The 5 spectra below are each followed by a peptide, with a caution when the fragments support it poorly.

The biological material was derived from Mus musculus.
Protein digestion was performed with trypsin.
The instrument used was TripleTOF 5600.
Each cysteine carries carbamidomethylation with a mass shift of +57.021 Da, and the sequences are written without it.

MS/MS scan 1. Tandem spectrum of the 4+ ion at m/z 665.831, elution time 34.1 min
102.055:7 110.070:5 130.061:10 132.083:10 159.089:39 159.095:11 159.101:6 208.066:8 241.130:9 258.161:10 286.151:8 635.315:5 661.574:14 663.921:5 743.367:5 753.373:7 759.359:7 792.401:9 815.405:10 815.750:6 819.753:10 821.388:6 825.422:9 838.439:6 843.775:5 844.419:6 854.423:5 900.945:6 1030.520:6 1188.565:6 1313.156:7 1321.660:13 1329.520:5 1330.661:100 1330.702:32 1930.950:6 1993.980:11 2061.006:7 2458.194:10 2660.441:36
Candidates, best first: none found
Precursor neutral mass: 2659.295 Da

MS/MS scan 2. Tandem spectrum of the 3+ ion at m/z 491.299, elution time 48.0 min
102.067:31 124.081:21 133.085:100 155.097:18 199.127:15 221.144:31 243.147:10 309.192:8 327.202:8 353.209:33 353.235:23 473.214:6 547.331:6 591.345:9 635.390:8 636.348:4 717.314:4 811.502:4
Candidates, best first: no peptide assigned
Precursor neutral mass: 1470.875 Da

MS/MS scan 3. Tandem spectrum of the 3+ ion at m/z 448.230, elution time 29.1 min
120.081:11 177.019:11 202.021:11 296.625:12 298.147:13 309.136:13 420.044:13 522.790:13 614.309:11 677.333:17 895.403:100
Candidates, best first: unassigned
Precursor neutral mass: 1341.668 Da

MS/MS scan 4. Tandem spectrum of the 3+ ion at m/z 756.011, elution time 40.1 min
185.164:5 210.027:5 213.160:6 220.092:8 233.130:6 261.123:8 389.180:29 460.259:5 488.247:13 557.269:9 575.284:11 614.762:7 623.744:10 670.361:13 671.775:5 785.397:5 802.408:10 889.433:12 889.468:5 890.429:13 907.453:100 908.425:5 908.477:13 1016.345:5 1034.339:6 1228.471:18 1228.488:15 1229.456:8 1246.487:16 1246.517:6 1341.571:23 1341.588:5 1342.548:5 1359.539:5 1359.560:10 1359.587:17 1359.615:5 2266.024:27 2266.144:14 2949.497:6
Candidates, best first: unidentified
Precursor neutral mass: 2265.011 Da

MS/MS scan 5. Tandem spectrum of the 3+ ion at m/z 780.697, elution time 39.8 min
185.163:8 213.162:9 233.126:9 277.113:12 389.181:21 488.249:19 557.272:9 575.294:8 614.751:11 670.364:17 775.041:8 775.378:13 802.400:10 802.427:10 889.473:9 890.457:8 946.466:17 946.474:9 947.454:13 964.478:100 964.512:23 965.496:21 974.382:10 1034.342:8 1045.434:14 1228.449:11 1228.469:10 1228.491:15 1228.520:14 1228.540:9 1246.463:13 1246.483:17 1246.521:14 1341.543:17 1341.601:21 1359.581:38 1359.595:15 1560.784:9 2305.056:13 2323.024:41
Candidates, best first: unassigned
Precursor neutral mass: 2339.069 Da